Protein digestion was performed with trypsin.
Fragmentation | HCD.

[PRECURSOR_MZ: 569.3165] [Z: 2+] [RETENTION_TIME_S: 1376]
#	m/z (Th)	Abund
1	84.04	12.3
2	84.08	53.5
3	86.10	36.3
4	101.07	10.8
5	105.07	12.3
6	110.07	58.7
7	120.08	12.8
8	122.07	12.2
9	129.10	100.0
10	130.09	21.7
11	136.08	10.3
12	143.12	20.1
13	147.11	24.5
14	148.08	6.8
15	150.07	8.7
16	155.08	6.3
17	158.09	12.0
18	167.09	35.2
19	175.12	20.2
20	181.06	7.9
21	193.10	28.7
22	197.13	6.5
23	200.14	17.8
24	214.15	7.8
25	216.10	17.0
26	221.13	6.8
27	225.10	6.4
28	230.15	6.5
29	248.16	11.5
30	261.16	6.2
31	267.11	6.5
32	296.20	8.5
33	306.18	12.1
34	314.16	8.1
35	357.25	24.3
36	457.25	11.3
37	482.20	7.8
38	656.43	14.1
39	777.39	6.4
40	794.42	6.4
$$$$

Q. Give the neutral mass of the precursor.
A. M = (m/z − 1.00728) × 2 = 1136.618 Da.

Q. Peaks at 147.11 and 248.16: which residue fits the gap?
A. A residue mass of 101.05, that of threonine (T), matches the observed gap of 101.05.

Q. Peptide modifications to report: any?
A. Modifications to report: none.

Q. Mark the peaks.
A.
147.11 → y1
248.16 → y2
656.43 → y6
216.10 → b2
482.20 → b4
777.39 → b7
129.10 → y1-H2O
130.09 → y1-NH3
230.15 → y2-H2O
296.20 → internal PVV
84.04 → Imm-E-H2O
84.08 → Imm-K-NH3
86.10 → Imm-L/I
101.07 → Imm-Q
110.07 → Imm-H

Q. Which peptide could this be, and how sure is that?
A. SQEHPVVLTK, probability 0.99

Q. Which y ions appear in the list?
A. y1, y2 and y6.

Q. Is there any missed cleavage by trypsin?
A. No site was missed.

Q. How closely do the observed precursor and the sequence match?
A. Calculated m/z 569.3168 implies an error of -0.5 ppm.